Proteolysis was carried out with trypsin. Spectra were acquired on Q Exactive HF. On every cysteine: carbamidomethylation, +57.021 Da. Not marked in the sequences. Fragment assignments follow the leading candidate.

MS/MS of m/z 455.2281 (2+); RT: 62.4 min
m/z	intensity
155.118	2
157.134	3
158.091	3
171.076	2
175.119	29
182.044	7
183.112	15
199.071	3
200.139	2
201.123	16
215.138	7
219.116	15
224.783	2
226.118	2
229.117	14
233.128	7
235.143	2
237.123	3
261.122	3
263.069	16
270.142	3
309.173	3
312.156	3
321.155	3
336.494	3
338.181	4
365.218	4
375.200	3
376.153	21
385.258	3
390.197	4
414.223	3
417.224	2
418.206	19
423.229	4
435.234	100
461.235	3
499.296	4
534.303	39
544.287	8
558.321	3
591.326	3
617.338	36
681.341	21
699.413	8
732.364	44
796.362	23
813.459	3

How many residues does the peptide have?
It contains 7 residues.

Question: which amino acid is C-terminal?
Arginine, i.e. R.

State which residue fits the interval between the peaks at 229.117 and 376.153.
The observed gap, 147.036, agrees with the residue mass of methionine (M) with oxidation, 147.035.

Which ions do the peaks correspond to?
175.119,y1 +R
338.181,y2 +Y
435.234,y3 +P
534.303,y4 +V
681.341,y5 +M(+15.99)
796.362,y6 +D
229.117,b2 +LD
376.153,b3 +M(+15.99)
158.091,y1-17
321.155,y2-17
417.224,y3-18
418.206,y3-17
617.338,y5-64
732.364,y6-64
312.156,b3-64
201.123,a2
423.229,prec-64^2+
233.128,internal-PY-28
261.122,internal-PY
263.069,internal-DM(+15.99)

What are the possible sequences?
LDM(+15.99)VPYR (near certain)